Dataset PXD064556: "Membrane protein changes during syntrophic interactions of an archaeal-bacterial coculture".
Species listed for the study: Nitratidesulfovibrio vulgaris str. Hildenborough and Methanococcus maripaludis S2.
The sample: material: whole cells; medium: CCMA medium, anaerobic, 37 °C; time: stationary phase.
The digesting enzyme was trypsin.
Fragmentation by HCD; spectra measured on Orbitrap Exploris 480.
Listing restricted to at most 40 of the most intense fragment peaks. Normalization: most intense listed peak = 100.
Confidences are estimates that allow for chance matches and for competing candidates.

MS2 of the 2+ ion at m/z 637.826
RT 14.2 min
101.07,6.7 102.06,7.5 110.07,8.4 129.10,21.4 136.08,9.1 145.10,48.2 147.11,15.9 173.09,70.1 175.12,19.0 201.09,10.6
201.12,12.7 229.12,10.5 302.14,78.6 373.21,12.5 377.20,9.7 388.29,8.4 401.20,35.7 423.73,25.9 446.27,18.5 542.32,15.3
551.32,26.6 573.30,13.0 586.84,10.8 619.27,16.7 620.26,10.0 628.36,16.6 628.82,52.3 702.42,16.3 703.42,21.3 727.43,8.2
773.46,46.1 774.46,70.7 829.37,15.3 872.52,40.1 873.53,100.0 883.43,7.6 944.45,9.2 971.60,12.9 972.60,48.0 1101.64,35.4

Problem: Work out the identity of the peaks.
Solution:
175.12  y1
446.27  y4
423.73  y7^2
573.30  y10^2
201.09  b2
829.37  b7
944.45  y8-NH3
102.06  a1
173.09  a2
628.82  precursor-H2O^2

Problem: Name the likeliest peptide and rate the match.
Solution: EAIDREDLTGR - 0.99

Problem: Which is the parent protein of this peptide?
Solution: Membrane protein, putative (DVU_1762, Q72B74, Nitratidesulfovibrio vulgaris), residues 55 to 65.

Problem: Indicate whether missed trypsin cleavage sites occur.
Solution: The enzyme failed to cut after R5, giving a count of 1.

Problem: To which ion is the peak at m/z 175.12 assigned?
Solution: m/z 175.12 is y1: the last residue (R), charge 1+.